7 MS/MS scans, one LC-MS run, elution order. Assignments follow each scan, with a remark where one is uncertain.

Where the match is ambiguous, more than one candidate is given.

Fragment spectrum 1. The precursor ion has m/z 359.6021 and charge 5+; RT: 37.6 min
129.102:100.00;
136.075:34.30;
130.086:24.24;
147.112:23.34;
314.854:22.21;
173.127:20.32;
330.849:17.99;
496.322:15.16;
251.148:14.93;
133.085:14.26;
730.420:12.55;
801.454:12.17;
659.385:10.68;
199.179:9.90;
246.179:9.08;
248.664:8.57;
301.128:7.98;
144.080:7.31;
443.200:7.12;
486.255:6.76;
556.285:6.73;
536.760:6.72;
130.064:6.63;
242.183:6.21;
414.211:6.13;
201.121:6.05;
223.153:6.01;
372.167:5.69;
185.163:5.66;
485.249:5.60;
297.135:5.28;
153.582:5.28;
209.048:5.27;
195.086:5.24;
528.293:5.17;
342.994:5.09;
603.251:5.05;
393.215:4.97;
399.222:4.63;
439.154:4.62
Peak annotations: {"147.112": "y1 +K", "246.179": "y2 +V", "496.322": "y4 +HL", "248.664": "y4^2", "659.385": "y5 +Y", "730.420": "y6 +A", "801.454": "y7 +A", "399.222": "y11^3", "129.102": "y1-H2O", "130.086": "y1-NH3", "199.179": "a2", "372.167": "int. AYH", "414.211": "int. YHL", "439.154": "int. EN(deam)GH", "443.200": "int. AAYH", "485.249": "int. AYHL", "486.255": "int. LKEN(deam)", "136.075": "imm(Y)"}
Best hit: LLKEN(deam)GHTVAAYHLVK
Probability: 90%

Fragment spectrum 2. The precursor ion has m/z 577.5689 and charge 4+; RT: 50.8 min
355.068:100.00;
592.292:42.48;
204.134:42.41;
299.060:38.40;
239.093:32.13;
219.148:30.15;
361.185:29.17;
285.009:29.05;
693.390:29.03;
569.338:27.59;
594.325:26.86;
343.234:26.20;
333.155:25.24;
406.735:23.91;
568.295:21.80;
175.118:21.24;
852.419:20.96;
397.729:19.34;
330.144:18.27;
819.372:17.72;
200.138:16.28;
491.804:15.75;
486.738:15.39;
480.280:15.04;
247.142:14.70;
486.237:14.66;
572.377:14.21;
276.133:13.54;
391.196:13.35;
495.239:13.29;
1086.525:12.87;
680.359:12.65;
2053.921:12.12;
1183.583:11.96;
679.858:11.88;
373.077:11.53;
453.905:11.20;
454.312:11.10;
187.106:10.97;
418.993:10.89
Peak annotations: {"175.118": "y1 +R", "852.419": "y7", "495.239": "y8^2 +H", "1086.525": "y9 +P", "1183.583": "y10 +P", "592.292": "y10^2", "454.312": "b4", "569.338": "b5 +D", "406.735": "b7^2 +KD", "486.237": "y8-H2O^2", "219.148": "b4-NH3^2", "397.729": "b7-H2O^2", "486.738": "y8-H2O^2 M+1"}
Best hit: RAIIDKDVVIPPHTEIGYNR selected as M+1
Probability: 90%

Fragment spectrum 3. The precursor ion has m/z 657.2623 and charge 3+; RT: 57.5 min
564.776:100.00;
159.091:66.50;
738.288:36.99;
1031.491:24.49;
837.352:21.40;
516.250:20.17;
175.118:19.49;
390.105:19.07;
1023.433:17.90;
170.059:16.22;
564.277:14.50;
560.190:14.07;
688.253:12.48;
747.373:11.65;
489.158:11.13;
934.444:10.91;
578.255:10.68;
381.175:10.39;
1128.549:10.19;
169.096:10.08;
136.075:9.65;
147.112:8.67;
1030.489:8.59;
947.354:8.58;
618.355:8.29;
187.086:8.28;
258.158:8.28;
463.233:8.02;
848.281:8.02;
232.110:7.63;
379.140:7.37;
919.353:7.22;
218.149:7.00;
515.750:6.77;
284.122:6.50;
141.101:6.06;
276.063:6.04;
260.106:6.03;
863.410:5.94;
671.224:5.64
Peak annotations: {"147.112": "y1 +K", "218.149": "y2 +A", "463.233": "y4 +NM", "578.255": "y5 +D", "738.288": "y6 +C(cam)", "837.352": "y7 +V", "1023.433": "y8 +W", "489.158": "b4", "560.190": "b5 +A", "688.253": "b6 +Q", "848.281": "b7 +C(cam)", "947.354": "b8 +V", "671.224": "b6-NH3", "919.353": "a8", "390.105": "int. C(cam)DN", "159.091": "imm(W)"}
Best hit: C(pyrocam)KGC(cam)AQC(cam)VWVC(cam)DNMAK
Probability: 60%

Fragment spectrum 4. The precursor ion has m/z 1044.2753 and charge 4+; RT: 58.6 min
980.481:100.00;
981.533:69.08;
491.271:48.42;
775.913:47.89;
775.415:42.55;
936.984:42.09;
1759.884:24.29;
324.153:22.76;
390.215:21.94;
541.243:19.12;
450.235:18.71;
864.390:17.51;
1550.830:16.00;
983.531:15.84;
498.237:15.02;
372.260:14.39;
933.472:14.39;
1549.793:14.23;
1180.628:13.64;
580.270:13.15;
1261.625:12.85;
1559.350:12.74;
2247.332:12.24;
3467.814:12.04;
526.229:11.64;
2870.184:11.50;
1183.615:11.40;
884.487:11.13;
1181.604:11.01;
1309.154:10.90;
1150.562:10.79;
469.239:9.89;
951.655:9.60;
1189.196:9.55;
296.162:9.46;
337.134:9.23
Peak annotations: {"372.260": "y3 +PKK", "884.487": "y8", "981.533": "y9 +P", "491.271": "y9^2", "1183.615": "y11 +TT", "1549.793": "y15", "775.415": "y15^2", "936.984": "y18^2 +PPE", "933.472": "y26^3", "1180.628": "b11", "1759.884": "b16", "1150.562": "b21^2", "296.162": "int. PPT", "324.153": "int. PPE", "469.239": "int. ENPK", "541.243": "int. PPM(ox)QA", "580.270": "int. PPQEQ", "775.913": "y15^2 M+1"}
Best hit: SLDGINNLKPQPPQEQPPM(ox)QAPPEPPTATTPPATENPKK selected as M+2
Probability: 60%

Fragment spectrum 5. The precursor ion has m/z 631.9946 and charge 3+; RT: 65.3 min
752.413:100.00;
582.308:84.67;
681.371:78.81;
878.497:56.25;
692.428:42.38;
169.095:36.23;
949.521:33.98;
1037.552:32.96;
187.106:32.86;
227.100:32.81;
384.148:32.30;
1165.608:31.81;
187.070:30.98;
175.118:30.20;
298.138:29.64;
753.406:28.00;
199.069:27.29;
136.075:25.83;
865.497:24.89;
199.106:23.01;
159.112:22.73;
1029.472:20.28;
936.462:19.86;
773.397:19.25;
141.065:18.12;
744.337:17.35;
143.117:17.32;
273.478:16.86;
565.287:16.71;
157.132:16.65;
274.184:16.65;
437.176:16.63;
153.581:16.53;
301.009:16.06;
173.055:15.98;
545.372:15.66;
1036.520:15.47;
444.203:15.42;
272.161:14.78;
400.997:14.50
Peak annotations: {"175.118": "y1 +R", "274.184": "y2 +V", "582.308": "y5 +GNH", "681.371": "y6 +V", "752.413": "y7 +A", "865.497": "y8 +L", "1037.552": "y10 +GD", "187.070": "b2 +AN(deam)", "744.337": "b9", "1029.472": "b12 +LGD", "565.287": "y5-NH3", "384.148": "b5-H2O", "173.055": "int. N(deam)G", "272.161": "int. ITG"}
Best hit: AN(deam)GGTAITGLGDLAVGNHVR
Probability: 90%

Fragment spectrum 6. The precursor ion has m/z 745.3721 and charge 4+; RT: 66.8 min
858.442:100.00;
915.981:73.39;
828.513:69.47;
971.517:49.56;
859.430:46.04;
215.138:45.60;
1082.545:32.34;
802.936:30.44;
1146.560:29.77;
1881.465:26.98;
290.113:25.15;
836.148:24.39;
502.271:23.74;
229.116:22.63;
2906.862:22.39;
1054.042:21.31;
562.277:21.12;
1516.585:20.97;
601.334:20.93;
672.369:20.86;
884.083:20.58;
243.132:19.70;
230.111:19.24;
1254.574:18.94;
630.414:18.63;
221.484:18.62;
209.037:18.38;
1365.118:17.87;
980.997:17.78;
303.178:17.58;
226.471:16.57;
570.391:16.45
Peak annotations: {"562.277": "y5", "802.936": "y15^2", "915.981": "y17^2 +PE", "1054.042": "y19^2 +FE", "1082.545": "y20^2 +G", "1146.560": "y22^2 +GA", "884.083": "y25^3 +EDN", "215.138": "b2 +LT", "858.442": "y16-H2O^2", "971.517": "y18-H2O^2", "243.132": "int. IE"}
Best hit: LTIEDNGAGFEPEKRPVAGYGLTNMAAR selected as M+1
Probability: 80%
Other possibilities: LTIEDN(deam)GAGFEPEKRPVAGYGLTNMAAR (10%)

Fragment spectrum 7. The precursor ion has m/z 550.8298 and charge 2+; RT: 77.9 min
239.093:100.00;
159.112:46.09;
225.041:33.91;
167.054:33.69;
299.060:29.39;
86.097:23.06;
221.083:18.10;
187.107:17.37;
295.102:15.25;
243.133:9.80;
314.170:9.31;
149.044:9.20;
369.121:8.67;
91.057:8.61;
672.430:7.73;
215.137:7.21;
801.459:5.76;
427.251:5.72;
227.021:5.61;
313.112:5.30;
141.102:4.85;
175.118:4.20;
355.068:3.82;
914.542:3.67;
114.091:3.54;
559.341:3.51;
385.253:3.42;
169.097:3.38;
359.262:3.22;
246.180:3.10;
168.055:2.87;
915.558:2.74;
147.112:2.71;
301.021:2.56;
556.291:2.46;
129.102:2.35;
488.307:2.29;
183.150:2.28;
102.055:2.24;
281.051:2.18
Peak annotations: {"147.112": "y1 +K", "246.180": "y2 +V", "359.262": "y3 +L", "488.307": "y4 +E", "559.341": "y5 +A", "672.430": "y6 +L", "801.459": "y7 +E", "914.542": "y8 +L", "187.107": "b2 +SV", "129.102": "y1-H2O", "169.097": "b2-H2O", "159.112": "a2", "314.170": "int. ELA", "427.251": "int. LELA", "86.097": "imm(L/I)", "102.055": "imm(E)"}
Best hit: SVLELAELVK
Probability: 99%

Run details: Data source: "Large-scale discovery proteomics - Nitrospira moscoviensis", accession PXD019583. The material is from Nitrospira moscoviensis. The sample: run type: fraction series; strain: M-1; genome: NZ_CP011801.1; material: cells; medium: NOB mineral salts medium with nitrite; setting: membrane bioreactor, steady state; extract: soluble protein fraction, high pH reversed-phase fractionated; fraction: high pH fraction 5. Digestion: trypsin. Instrument used: Q Exactive.